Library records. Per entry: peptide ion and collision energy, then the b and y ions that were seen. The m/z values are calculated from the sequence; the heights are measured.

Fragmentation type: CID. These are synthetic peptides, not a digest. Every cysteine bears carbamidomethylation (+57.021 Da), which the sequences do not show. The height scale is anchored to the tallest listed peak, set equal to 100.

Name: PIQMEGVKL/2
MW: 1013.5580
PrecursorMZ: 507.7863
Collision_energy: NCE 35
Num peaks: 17
211.144 27 b2
260.197 30 y2
339.203 32 b3
359.265 3 y3
402.718 2 y7^2+
416.287 19 y4
442.239 25 b8^2+
459.260 3 y8^2+
470.243 8 b4
545.329 20 y5
599.286 16 b5
656.307 11 b6
676.370 41 y6
755.376 61 b7
804.428 100 y7
883.471 10 b8
917.512 13 y8

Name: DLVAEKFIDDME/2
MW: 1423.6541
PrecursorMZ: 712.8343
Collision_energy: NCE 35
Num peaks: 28
229.118 12 b2
279.101 10 y2
328.187 10 b3
328.684 3 b6^2+
394.128 7 y3
399.224 8 b4
449.205 5 y7^2+
458.761 2 b8^2+
509.155 33 y4
516.274 4 b9^2+
528.266 16 b5
549.245 3 y9^2+
573.787 27 b10^2+
598.779 36 y10^2+
622.239 20 y5
639.308 100 b11^2+
655.321 41 y11^2+
656.361 32 b6
769.307 20 y6
803.430 19 b7
897.402 14 y7
916.514 67 b8
1026.445 16 y8
1031.541 19 b9
1097.482 31 y9
1146.568 41 b10
1196.550 7 y10
1277.608 31 b11

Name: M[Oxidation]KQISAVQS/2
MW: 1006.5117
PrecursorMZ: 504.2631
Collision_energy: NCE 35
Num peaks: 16
234.108 11 y2
276.138 2 b2
302.660 3 b5^2+
333.177 7 y3
338.178 5 b6^2+
387.713 32 b7^2+
404.196 9 b3
430.745 2 y8^2+
451.742 100 b8^2+
491.246 18 y5
517.280 16 b4
604.312 11 b5
675.349 18 b6
732.389 4 y7
774.418 45 b7
902.476 1 b8

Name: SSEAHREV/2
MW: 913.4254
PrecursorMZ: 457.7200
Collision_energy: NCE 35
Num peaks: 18
175.071 14 b2
247.129 2 y2
256.609 1 b5^2+
270.648 12 y4^2+
304.114 17 b3
306.167 23 y5^2+
334.659 8 b6^2+
370.688 46 y6^2+
375.151 10 b4
399.180 93 b7^2+
403.230 64 y3
414.204 52 y7^2+
512.210 25 b5
540.289 100 y4
611.326 92 y5
668.311 14 b6
740.369 32 y6
797.354 2 b7

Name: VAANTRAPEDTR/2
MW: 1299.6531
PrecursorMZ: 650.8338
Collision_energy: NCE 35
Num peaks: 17
276.167 63 y2
356.193 1 b4
391.194 9 y3
513.254 2 b10^2+
520.236 2 y4
530.263 3 y9^2+
563.778 2 b11^2+
565.781 3 y10^2+
601.300 4 y11^2+
613.342 10 b6
617.289 13 y5
684.379 6 b7
688.326 12 y6
910.474 13 b9
1025.501 100 b10
1059.518 3 y9
1126.549 5 b11